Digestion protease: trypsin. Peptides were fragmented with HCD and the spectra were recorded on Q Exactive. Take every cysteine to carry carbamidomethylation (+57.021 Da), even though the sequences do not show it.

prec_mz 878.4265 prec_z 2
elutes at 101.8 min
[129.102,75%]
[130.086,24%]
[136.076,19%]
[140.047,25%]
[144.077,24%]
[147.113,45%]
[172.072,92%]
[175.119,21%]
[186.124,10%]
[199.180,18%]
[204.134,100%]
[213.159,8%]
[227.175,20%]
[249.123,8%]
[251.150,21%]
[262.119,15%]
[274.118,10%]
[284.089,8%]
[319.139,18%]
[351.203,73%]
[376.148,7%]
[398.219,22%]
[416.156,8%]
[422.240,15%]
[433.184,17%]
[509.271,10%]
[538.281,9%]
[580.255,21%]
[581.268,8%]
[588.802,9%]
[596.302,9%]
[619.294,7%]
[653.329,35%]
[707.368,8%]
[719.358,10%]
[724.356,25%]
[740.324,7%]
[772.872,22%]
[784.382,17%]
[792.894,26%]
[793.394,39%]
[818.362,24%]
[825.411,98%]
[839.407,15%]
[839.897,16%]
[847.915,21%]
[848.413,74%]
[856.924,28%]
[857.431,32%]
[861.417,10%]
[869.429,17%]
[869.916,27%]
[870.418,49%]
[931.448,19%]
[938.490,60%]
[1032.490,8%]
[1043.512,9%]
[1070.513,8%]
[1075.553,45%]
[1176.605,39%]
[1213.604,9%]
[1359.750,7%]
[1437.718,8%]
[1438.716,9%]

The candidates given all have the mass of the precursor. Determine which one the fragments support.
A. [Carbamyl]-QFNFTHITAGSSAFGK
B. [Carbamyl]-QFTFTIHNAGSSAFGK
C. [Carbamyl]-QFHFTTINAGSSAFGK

[Carbamyl]-QFNFTHITAGSSAFGK, candidate A. Matches among the b and y ions: 24 for A, 14 for B and 14 for C.

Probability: 90%
Peaks accounted for:
y1-18 129.102
y1-17 130.086
a1 144.077
y1 147.113
b1 172.072
y2-18 186.124
y2 204.134
int. FT 249.123
int. HI 251.150
int. FN 262.119
b2 319.139
y3 351.203
b3-17 416.156
y4 422.240
b3 433.184
y5 509.271
y11^2+ 538.281
b4 580.255
y12^2+ 588.802
y6 596.302
y7 653.329
y14^2+ 719.358
y8 724.356
y15-17^2+ 784.382
y15^2+ 792.894
y15^2+ 13C 793.394
b6 818.362
y9 825.411
precursor-18^2+ 869.429
precursor-17^2+ 869.916
precursor-17^2+ 13C 870.418
b7 931.448
y10 938.490
b8 1032.490
y11 1075.553
y12 1176.605
y14 1437.718
y14 13C 1438.716